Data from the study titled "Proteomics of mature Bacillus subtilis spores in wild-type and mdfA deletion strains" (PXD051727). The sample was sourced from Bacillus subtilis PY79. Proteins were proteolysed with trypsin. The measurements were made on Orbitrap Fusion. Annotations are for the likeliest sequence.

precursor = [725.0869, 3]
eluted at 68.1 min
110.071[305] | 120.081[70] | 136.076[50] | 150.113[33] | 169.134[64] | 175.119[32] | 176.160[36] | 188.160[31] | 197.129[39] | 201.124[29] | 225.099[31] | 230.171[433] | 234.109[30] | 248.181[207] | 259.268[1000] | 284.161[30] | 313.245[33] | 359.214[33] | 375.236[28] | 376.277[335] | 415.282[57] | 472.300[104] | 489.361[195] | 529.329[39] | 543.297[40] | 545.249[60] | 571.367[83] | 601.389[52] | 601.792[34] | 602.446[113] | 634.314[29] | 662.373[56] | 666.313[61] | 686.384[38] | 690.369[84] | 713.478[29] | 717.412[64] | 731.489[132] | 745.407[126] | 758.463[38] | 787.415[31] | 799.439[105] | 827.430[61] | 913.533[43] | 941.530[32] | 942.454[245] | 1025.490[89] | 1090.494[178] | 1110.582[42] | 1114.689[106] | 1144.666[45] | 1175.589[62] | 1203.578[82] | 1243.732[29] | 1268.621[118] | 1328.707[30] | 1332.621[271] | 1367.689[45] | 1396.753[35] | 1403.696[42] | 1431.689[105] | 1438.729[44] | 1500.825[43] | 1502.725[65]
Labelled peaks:
376.277 y1
489.361 y2
602.446 y3
731.489 y4
745.407 b5
941.530 b7
713.478 y4-18
717.412 a5
913.533 a7
230.171 intact tag
Suggested sequence: DTGNK[TMT6plex]PVSLDSVELIK[TMT6plex]
How sure: 90%
Calculated monoisotopic mass: 2172.2407 Da; Share of listed intensity explained: 24%; Bonds covered: 6 of 15; Species: Bacillus subtilis